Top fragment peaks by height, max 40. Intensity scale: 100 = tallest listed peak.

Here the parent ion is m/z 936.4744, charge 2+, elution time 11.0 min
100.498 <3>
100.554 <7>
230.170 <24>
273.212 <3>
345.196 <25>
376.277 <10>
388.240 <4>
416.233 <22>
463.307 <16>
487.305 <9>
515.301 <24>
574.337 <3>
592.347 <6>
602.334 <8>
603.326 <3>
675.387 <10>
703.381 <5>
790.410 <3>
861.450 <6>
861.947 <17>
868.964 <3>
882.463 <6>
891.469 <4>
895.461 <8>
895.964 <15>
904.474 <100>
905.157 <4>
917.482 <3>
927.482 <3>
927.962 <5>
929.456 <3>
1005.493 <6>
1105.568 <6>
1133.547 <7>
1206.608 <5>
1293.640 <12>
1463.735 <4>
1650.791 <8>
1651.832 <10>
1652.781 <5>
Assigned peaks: 904.474 is precursor-CH4SO++; 345.196 is b1+; 230.170 is cleaved tag; 515.301 is b3+; 416.233 is b2+; 463.307 is y2+; 1293.640 is y10-CH4SO+; 376.277 is y1+; 675.387 is a5+; 487.305 is a3+; 602.334 is b4+; 1133.547 is b9+; 1105.568 is a9+; 1005.493 is b8+; 592.347 is y3+; 703.381 is b5+; 927.962 is precursor-NH3++; 1206.608 is y9-CH4SO+; 388.240 is a2+; 891.469 is b7+; 917.482 is y6-CH4SO+; 790.410 is b6+; 574.337 is y3-H2O+; 927.482 is precursor-H2O++
Potential peptides:
- [TMT6plex]-DAVSTSTNQM[Oxidation]ESK[TMT6plex] [99%]
PTMs: a TMT 6/10/11-plex tag on the N-terminus, oxidation on M10 and a TMT 6/10/11-plex tag on K13
Formula: C70[13C]8H132N18[15N]2O30S
Calculated mass: 1870.9348 Da
Mass error: -0.3 ppm
Intensity explained: 76%
Species: Gallus gallus
Measured neutral mass: 1870.934 Da

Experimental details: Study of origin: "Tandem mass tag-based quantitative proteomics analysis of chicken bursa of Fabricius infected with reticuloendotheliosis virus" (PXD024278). Sample source (organism): Gallus gallus. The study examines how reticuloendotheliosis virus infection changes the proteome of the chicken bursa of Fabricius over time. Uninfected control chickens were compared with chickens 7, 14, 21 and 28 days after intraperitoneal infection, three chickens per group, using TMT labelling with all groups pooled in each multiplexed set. Experimental condition: strain: specific-pathogen-free chicken; material: bursa of Fabricius; fraction: 5. Proteins were subjected to digestion with trypsin. Fragment spectra were generated by HCD and measured on Q Exactive Plus.